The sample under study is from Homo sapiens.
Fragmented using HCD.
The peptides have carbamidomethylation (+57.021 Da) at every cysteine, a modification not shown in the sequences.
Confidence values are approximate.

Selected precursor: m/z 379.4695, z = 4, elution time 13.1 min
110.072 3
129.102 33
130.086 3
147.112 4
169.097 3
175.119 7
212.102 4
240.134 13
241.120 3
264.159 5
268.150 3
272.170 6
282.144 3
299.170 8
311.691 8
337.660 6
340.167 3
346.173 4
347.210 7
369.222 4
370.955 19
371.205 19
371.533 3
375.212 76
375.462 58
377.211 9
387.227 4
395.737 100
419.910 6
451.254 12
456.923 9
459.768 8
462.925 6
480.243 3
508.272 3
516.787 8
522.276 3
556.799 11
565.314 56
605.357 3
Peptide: KEKPNQPAPRPPR (prob. 99%)
Elemental formula: C66H111N23O18
Precursor mass error: +0.8 ppm
Bond coverage: 11 of 12
From protein: UBX domain-containing protein 6 (UBXN6, Q9BZV1)
Position in protein: 33-45
Precursor neutral mass: 1513.849 Da
Peaks accounted for:
175.119,y1
272.170,y2
369.222,y3
311.691,y5++
347.210,y6++
395.737,y7++
264.159,y7+++
459.768,y8++
516.787,y9++
565.314,y10++
377.211,y10+++
419.910,y11+++
462.925,y12+++
299.170,b5++
605.357,y5-NH3
387.227,y7-NH3++
451.254,y8-NH3++
508.272,y9-NH3++
556.799,y10-NH3++
240.134,b2-H2O
241.120,b2-NH3
375.212,parent-NH3++++
169.097,internal PA
212.102,internal PN
375.462,parent-NH3++++ M+1